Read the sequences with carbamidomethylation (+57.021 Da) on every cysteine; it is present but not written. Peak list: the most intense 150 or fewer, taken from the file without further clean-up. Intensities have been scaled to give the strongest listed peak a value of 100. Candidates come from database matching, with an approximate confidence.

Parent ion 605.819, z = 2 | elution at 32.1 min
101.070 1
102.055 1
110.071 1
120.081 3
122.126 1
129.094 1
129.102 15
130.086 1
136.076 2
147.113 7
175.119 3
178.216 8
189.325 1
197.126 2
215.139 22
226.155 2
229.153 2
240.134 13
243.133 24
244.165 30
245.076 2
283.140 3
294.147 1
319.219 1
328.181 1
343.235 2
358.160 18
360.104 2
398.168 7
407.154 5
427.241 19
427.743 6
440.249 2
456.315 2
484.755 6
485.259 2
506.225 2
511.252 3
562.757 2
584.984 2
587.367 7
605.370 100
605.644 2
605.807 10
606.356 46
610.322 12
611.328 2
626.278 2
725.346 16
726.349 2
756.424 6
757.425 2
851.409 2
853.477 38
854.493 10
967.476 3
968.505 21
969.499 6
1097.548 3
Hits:
1. LEDPGQDLVPK, almost certain
Chemical formula: C53H87N13O19
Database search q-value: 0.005
Residues the ladder does not order: G5-D7
Annotated peaks:
101.070 immonium Q
102.055 immonium E
129.102 y1-H2O
130.086 y1-NH3
147.113 y1
197.126 int VP
215.139 a2
226.155 y2-H2O
243.133 b2
244.165 y2
245.076 int ED
283.140 int PGQ
343.235 y3
358.160 b3
398.168 int DPGQ
427.241 y8++
427.743 y8++ M+1
456.315 y4
484.755 y9++
485.259 y9++ M+1
511.252 int PGQDL
610.322 int PGQDLV
611.328 int PGQDLV M+1
756.424 y7
757.425 y7 M+1
853.477 y8
967.476 b9
968.505 y9
1097.548 y10

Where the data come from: Sample conditions: run type: standard; material: synthetic tryptic peptide pool. Fragmentation was carried out by HCD, with Orbitrap Fusion ETD as the instrument. The sample consists of synthetic peptides.